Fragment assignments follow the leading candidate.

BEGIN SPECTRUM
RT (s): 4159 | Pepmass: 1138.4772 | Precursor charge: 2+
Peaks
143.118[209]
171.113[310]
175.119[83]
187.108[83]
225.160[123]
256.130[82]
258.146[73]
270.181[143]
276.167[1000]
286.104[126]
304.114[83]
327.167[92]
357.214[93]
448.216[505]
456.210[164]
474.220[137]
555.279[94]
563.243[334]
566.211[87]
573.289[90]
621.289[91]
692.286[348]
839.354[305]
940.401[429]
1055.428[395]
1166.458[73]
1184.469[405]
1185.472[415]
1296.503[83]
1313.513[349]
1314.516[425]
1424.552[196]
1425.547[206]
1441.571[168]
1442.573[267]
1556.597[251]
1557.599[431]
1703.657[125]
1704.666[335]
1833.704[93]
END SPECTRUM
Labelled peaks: y1 +R = 175.119; y2 +T = 276.167; y4 +GD = 448.216; y5 +D = 563.243; y6 +E = 692.286; y7 +F = 839.354; y8 +T = 940.401; y9 +D = 1055.428; y10 +E = 1184.469; y11 +E = 1313.513; y12 +Q = 1441.571; y13 +D = 1556.597; y14 +F = 1703.657; b2 +VA = 171.113; b3 +V = 270.181; b4 +S = 357.214; b6 +SE = 573.289; y10-H2O = 1166.458; y12-NH3 = 1424.552; b6-H2O = 555.279; a2 = 143.118; int. VS = 187.108; int. AVS = 258.146; int. SSE-H2O = 286.104; int. SSE = 304.114; y10 iso1 = 1185.472; y11 iso1 = 1314.516; y12-NH3 iso1 = 1425.547; y12 iso1 = 1442.573; y13 iso1 = 1557.599
Best match: VAVSSEFDQEEDTFEDGDTR, probability 99%
Modifications: none
Molecular formula: C94H138N24O42
Monoisotopic mass: 2274.9400 Da
Matched intensity: 86%
Bond coverage: 16 of 19
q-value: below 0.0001
Organism: Pisum sativum
Measured neutral mass: 2274.940 Da
Residues whose order the peaks leave open: V1-A2, S5-E6, G17-D18

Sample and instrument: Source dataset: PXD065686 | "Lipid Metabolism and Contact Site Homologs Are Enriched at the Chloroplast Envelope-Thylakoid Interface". Taxon: Lathyrus oleraceus. Experimental condition: material: chloroplast membrane fraction; extract: sucrose gradient membrane fraction, in-gel tryptic digest. Peptides were produced with trypsin as the protease. Run on Orbitrap Eclipse.